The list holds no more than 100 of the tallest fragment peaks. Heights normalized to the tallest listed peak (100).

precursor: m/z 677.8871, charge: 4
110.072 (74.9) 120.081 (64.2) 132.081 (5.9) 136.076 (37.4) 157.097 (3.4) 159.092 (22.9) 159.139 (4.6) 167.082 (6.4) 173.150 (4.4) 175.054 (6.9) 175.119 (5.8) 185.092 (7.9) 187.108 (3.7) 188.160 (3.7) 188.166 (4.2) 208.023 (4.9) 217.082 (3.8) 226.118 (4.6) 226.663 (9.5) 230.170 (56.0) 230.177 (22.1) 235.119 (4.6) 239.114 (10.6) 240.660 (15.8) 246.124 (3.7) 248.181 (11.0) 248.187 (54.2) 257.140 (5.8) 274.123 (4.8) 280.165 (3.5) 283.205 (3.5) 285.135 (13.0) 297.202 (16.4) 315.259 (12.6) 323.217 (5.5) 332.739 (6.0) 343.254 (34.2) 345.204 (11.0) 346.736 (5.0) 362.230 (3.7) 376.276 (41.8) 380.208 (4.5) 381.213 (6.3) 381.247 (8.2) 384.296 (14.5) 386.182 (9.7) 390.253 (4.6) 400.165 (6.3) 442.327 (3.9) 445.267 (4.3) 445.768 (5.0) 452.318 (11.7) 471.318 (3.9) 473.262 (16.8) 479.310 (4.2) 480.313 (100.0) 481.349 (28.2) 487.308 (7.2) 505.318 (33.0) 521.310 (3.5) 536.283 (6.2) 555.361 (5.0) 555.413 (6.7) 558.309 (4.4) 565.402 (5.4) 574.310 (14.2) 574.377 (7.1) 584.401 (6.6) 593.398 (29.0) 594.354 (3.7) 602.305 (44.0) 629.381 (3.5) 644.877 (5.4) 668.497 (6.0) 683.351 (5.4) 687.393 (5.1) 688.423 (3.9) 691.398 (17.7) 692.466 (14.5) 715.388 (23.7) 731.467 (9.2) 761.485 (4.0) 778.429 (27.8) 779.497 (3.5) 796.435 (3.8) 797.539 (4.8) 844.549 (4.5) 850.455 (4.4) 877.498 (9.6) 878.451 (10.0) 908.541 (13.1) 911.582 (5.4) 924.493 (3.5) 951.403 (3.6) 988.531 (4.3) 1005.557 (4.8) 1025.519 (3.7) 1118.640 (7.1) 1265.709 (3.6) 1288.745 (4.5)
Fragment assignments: [(376.276, "y1 +K[TMT6plex]"), (505.318, "y2 +E"), (691.398, "y3 +W"), (778.429, "y4 +S"), (877.498, "y5 +V"), (1005.557, "y6 +Q"), (1118.640, "y7 +L"), (1265.709, "y8 +F"), (343.254, "b1 +[TMT6plex]-I"), (480.313, "b2 +H"), (240.660, "b2++"), (593.398, "b3 +L"), (297.202, "b3++"), (692.466, "b4 +V"), (346.736, "b4++"), (779.497, "b5 +S"), (390.253, "b5++"), (908.541, "b6 +E"), (487.308, "y2-H2O"), (988.531, "y6-NH3"), (761.485, "b5-H2O"), (381.247, "b5-H2O++"), (445.768, "b6-H2O++"), (594.354, "b9-H2O++"), (1288.745, "b10-H2O"), (644.877, "b10-H2O++"), (315.259, "a1"), (452.318, "a2"), (565.402, "a3"), (157.097, "int(PS-CO)"), (167.082, "int(PS-H2O)"), (185.092, "int(PS)"), (187.108, "int(VS)"), (217.082, "int(SE)"), (239.114, "int(TH)"), (257.140, "int(HF-CO)"), (285.135, "int(HF)"), (386.182, "int(THF)"), (536.283, "int(PSITH)"), (683.351, "int(PSITHF)"), (110.072, "imm(H)"), (120.081, "imm(F)"), (159.092, "imm(W)"), (230.170, "whole tag")]
What it could be:
* [TMT6plex]-IHLVSEPSITHFLQVSWEK[TMT6plex]: 99%
PTMs: a TMT 6/10/11-plex tag on the N-terminus and a TMT 6/10/11-plex tag on K19
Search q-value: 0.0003
Species: Homo sapiens
Neutral mass: 2707.519 Da

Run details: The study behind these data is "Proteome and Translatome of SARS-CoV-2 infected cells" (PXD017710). organism=Homo sapiens. Sample conditions: run type: fraction series; material: cells; fraction: 8. The proteins underwent trypsin digestion. Tandem mass spectra were obtained on Q Exactive HF by means of HCD fragmentation.